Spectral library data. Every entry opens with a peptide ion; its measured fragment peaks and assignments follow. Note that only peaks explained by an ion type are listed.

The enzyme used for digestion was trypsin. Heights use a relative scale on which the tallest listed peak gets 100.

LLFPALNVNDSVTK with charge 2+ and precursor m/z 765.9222
{120.0829, 4} immonium F
{199.1756, 5} a2
{227.1727, 15} b2
{248.1572, 2} y2
{329.2138, 2} y3-H2O
{549.2834, 2} y5
{579.3044, 36} y11²⁺
{652.8413, 19} y12²⁺
{752.4332, 5} b7-NH3
{762.3978, 15} y7
{876.4282, 23} y8
{1060.5564, 20} y10
{1157.6073, 100} y11
Certainty: 99%